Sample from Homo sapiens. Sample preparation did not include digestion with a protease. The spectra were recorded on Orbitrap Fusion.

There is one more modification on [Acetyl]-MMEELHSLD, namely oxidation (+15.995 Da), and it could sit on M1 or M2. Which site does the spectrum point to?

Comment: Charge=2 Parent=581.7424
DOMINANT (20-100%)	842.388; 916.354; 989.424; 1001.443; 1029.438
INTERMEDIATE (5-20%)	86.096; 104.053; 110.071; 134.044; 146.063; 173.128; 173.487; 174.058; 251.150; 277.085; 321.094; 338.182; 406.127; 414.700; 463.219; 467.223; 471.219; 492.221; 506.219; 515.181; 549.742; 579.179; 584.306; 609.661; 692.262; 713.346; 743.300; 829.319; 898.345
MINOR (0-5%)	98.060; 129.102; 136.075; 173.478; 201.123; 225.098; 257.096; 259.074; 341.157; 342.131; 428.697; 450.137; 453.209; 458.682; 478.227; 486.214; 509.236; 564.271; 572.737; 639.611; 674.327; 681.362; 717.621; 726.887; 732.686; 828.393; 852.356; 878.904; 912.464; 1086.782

It is M2, and not M1, that fits b1 at 174.058 and y8 at 989.424. The site turns out to be M2: [Acetyl]-MM[Oxidation]EELHSLD.

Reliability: secure
Assignments:
- L/I immonium, 86.096
- M immonium, 104.053
- H immonium, 110.071
- y1, 134.044
- a1, 146.063
- int SL-CO, 173.128
- b1, 174.058
- int SL, 201.123
- int HS, 225.098
- int LH, 251.150
- b2-CH4SO, 257.096
- int M[Oxidation]E-H2O, 259.074
- int M[Oxidation]E, 277.085
- b2, 321.094
- int LHS, 338.182
- int M[Oxidation]EE, 406.127
- b3, 450.137
- y4-H2O, 453.209
- b7²⁺, 458.682
- int ELHS, 467.223
- y4, 471.219
- y8-H2O²⁺, 486.214
- b8-H2O²⁺, 506.219
- int EELH, 509.236
- b4-CH4SO, 515.181
- prec-CH4SO²⁺, 549.742
- prec-H2O²⁺, 572.737
- b4, 579.179
- y5, 584.306
- b5, 692.262
- y6, 713.346
- b6, 829.319
- y7, 842.388
- b7-CH4SO, 852.356
- b7-H2O, 898.345
- b7, 916.354
- y8, 989.424
- a8, 1001.443
- b8, 1029.438